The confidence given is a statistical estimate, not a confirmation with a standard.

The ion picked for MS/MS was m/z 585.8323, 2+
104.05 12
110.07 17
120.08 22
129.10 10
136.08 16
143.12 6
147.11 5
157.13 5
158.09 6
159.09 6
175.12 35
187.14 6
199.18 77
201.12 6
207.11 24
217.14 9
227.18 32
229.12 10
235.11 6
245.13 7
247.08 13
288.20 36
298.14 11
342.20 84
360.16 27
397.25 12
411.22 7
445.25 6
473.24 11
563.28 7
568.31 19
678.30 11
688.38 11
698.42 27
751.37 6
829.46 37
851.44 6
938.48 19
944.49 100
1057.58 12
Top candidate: LLDMIPAELR
Posterior probability: 99%
Formula: C52H91N13O15S | Bond coverage: 6 of 9 | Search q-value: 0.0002 | Precursor neutral mass: 1169.650 Da
Ion assignments: {"imm M": 104.05, "y1-NH3": 158.09, "y1": 175.12, "a2": 199.18, "internal LD-CO": 201.12, "internal MI-CO": 217.14, "b2": 227.18, "internal LD": 229.12, "internal MI": 245.13, "internal DM": 247.08, "y2": 288.20, "internal PAE": 298.14, "b3": 342.20, "internal LDM": 360.16, "internal IPAE": 411.22, "a4": 445.25, "b4": 473.24, "b5-H2O": 568.31, "y6": 698.42, "y7": 829.46, "y8": 944.49, "y9": 1057.58}

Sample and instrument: Protease used: trypsin. Analysis was carried out on Q Exactive.